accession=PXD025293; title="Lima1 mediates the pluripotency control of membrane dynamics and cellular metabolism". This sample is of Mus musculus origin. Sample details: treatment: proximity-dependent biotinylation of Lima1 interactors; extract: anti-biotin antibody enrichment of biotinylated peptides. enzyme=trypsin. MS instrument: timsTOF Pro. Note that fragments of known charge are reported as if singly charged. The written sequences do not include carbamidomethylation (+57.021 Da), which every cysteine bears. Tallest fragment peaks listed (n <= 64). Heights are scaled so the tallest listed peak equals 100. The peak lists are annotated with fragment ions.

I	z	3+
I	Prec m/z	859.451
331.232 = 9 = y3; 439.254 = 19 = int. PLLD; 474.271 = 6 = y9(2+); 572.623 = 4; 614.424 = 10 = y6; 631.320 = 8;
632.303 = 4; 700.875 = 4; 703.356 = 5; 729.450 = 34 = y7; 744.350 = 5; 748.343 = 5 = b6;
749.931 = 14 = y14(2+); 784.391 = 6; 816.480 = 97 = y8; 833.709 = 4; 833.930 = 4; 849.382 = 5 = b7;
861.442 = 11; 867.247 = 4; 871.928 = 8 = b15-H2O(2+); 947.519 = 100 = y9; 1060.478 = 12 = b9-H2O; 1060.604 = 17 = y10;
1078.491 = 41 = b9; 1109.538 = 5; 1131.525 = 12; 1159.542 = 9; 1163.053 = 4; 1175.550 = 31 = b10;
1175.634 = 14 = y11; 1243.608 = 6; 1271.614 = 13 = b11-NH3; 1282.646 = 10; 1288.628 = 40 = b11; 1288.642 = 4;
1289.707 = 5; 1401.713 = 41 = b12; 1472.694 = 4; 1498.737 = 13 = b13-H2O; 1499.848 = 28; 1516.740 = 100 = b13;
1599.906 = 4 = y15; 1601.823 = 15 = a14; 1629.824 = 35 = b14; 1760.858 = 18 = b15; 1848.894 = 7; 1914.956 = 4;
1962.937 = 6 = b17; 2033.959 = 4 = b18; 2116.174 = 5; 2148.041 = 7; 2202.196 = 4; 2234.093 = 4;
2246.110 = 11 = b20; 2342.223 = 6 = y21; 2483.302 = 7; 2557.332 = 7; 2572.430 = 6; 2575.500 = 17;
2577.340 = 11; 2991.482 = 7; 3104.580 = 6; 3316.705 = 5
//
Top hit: SFYNVHTQTPLLDLMSDALVLAK (confidence 0.99)
Formula: C117H186N28O35S | Bond coverage: 15 of 22 | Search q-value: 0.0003 | From protein: Glycylpeptide N-tetradecanoyltransferase 1 (Nmt1, O70310) | Protein positions: 421-443 | Observed mass: 2575.331 Da | Peptide ends: one end was not made by the enzyme | Order not fixed by the main ion series: S1-F2, Y3-H6, L19-V20, L21-K23